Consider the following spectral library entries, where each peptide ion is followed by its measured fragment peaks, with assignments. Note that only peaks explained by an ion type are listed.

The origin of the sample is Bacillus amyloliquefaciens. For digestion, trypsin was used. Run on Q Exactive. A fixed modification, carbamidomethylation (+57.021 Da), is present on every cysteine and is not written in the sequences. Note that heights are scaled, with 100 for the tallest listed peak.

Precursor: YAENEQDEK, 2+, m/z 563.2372
101.071: 3 immonium Q, 102.055: 7 immonium E, 129.102: 9 y1-H2O, 130.086: 5 y1-NH3, 136.076: 100 immonium Y, 147.113: 8 y1
173.092: 2 int. AE-CO, 201.087: 4 int. AE, 207.113: 45 a2, 226.082: 3 int. EN-H2O, 235.107: 16 b2, 244.093: 6 int. EN
258.145: 9 y2-H2O, 276.155: 9 y2, 297.119: 2 int. AEN-H2O, 315.129: 1 int. AEN, 355.124: 4 int. ENE-H2O, 372.151: 1 int. NEQ
373.134: 3 int. ENE, 391.183: 8 y3, 487.178: 1 int. NEQD, 501.234: 3 y4-H2O, 502.214: 4 y4-NH3, 519.239: 4 y4
630.272: 3 y5-H2O, 648.282: 6 y5, 745.297: 2 y6-NH3, 762.323: 14 y6, 873.357: 8 y7-H2O, 874.345: 5 y7-NH3
891.369: 23 y7, 962.408: 22 y8
Confidence: 99%

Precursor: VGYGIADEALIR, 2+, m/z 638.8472
129.102: 7 a2, 136.076: 100 immonium Y, 143.118: 11 int. GI-CO, 157.097: 3 b2, 171.112: 5 int. GI, 175.118: 15 y1
193.097: 28 int. GY-CO, 221.092: 14 int. GY, 278.112: 12 int. GYG, 316.112: 3 int. ADE, 349.187: 3 a4, 377.180: 4 b4
472.322: 11 y4, 601.369: 21 y5, 716.393: 25 y6, 787.431: 73 y7, 900.506: 15 y8, 957.534: 48 y9
1177.612: 16 y11
Confidence: 99%